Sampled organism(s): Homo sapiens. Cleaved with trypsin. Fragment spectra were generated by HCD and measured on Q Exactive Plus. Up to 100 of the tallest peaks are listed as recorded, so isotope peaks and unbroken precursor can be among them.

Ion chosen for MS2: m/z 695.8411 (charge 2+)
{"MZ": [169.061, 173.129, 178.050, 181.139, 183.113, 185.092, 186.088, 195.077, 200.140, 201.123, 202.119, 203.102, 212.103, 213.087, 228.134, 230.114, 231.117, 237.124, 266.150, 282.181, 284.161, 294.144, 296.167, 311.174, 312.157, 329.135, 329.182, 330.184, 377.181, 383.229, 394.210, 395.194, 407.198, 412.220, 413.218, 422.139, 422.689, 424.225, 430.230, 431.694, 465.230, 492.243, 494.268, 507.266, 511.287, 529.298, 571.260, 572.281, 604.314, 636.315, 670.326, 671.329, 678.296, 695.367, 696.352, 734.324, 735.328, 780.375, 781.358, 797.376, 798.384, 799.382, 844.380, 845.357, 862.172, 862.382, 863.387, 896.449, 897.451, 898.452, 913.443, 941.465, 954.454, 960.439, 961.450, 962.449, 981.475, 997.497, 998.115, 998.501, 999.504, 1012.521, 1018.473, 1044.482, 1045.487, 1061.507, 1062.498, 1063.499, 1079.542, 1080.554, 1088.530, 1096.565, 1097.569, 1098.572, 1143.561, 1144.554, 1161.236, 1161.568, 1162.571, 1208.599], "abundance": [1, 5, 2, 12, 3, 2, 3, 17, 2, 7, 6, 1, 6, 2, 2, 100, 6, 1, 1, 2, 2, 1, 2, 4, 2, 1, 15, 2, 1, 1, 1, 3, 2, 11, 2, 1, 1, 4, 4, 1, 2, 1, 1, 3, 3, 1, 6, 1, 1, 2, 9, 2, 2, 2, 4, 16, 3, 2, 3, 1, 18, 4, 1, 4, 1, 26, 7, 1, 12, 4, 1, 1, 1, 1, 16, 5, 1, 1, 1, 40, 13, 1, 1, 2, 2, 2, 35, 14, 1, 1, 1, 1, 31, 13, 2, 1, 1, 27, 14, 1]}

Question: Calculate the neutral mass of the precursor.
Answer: The calculation (m/z − 1.00728) × 2 returns 1389.668 Da.

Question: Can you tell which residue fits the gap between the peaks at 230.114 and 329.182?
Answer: With a residue mass of 99.068, valine (V) matches the gap of 99.068.

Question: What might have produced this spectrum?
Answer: TQVTVQYM[Oxidation]QDR[Label:13C(6)] 99%

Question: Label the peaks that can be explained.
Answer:
- 181.14: y(1)
- 296.17: y(2)
- 424.23: y(3)
- 571.26: y(4)
- 734.32: y(5)
- 862.38: y(6)
- 431.69: y(6)++
- 961.45: y(7)
- 1062.50: y(8)
- 1161.57: y(9)
- 230.11: b(2)
- 329.18: b(3)
- 430.23: b(4)
- 529.30: b(5)
- 407.20: y(3)-NH3
- 507.27: y(4)-CH4SO
- 670.33: y(5)-CH4SO
- 798.38: y(6)-CH4SO
- 844.38: y(6)-H2O
- 845.36: y(6)-NH3
- 422.69: y(6)-H2O++
- 897.45: y(7)-CH4SO
- 998.50: y(8)-CH4SO
- 1044.48: y(8)-H2O
- 1097.57: y(9)-CH4SO
- 1143.56: y(9)-H2O
- 572.28: y(9)-H2O++
- 636.32: y(10)-H2O++
- 212.10: b(2)-H2O
- 213.09: b(2)-NH3
- 311.17: b(3)-H2O
- 312.16: b(3)-NH3
- 412.22: b(4)-H2O
- 511.29: b(5)-H2O
- 202.12: a(2)
- 173.13: VT-CO internal
- 183.11: VT-H2O internal
- 200.14: QV-CO internal
- 201.12: VT internal
- 228.13: QV internal
- 492.24: TVQY internal
- 231.12: b(2) isotope
- 330.18: b(3) isotope
- 671.33: y(5)-CH4SO isotope
- 735.33: y(5) isotope
- 799.38: y(6)-CH4SO isotope
- 863.39: y(6) isotope
- 898.45: y(7)-CH4SO isotope
- 962.45: y(7) isotope
- 999.50: y(8)-CH4SO isotope
- 1045.49: y(8)-H2O isotope
- 1063.50: y(8) isotope
- 1098.57: y(9)-CH4SO isotope
- 1144.55: y(9)-H2O isotope
- 1162.57: y(9) isotope